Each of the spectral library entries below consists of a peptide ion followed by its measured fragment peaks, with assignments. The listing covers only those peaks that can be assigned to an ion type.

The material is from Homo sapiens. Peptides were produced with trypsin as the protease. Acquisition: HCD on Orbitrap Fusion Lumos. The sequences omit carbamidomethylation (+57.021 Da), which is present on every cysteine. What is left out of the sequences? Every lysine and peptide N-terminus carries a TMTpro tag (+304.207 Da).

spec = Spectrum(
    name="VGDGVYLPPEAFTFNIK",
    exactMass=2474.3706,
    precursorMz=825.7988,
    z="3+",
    peakList=[
    (120.081, 96, "imm(F)"),
    (136.076, 50, "imm(Y)"),
    (298.140, 30, "internal PEA"),
    (305.215, 17, "intact tag"),
    (324.155, 26, "internal PPE"),
    (395.192, 33, "internal PPEA"),
    (404.284, 16, "b1"),
    (451.320, 100, "y1"),
    (564.404, 35, "y2"),
    (576.331, 17, "b3"),
    (633.353, 20, "b4"),
    (678.447, 44, "y3"),
    (732.421, 69, "b5"),
    (734.412, 30, "y10^2"),
    (734.914, 42, "y10^2 M+1"),
    (808.489, 31, "y4-17"),
    (895.485, 90, "b6"),
    (1008.568, 91, "b7")
]
)
Probability: 99%

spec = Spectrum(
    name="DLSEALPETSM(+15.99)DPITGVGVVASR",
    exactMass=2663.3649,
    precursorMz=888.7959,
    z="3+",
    peakList=[
    (175.119, 7, "y1"),
    (183.149, 9, "internal LP-28"),
    (199.107, 6, "internal PE-28"),
    (211.144, 5, "internal LP"),
    (227.102, 17, "internal PE"),
    (262.151, 7, "y2"),
    (263.070, 4, "internal M(+15.99)D"),
    (310.140, 7, "internal PET-18"),
    (312.192, 4, "internal PIT"),
    (328.150, 9, "internal PET"),
    (333.188, 13, "y3"),
    (420.242, 9, "b1"),
    (432.257, 16, "y4"),
    (451.149, 5, "internal TSM(+15.99)D"),
    (528.315, 3, "y11^2"),
    (533.326, 11, "b2"),
    (588.346, 28, "y6"),
    (602.348, 5, "b3-18"),
    (620.358, 9, "b3"),
    (677.245, 21, "internal PETSM(+15.99)D"),
    (687.415, 6, "y7"),
    (744.436, 24, "y8"),
    (749.401, 38, "b4"),
    (792.442, 8, "a5"),
    (820.438, 91, "b5"),
    (845.484, 32, "y9"),
    (866.434, 5, "y17^2"),
    (866.935, 6, "y17^2 M+1"),
    (905.527, 11, "a6"),
    (933.521, 100, "b6"),
    (958.568, 8, "y10"),
    (1055.621, 84, "y11"),
    (1159.617, 10, "b8"),
    (1170.648, 19, "y12"),
    (1253.682, 4, "y13-64"),
    (1254.688, 5, "y13-64 M+1"),
    (1260.666, 3, "b9"),
    (1317.684, 5, "y13"),
    (1340.718, 8, "y14-64"),
    (1404.714, 4, "y14"),
    (1405.720, 6, "y14 M+1"),
    (1441.768, 5, "y15-64"),
    (1505.760, 4, "y15"),
    (1609.757, 4, "b12"),
    (1667.862, 6, "y17-64"),
    (1668.862, 8, "y17-64 M+1"),
    (1731.858, 4, "y17"),
    (1732.860, 5, "y17 M+1")
]
)
Probability: 99%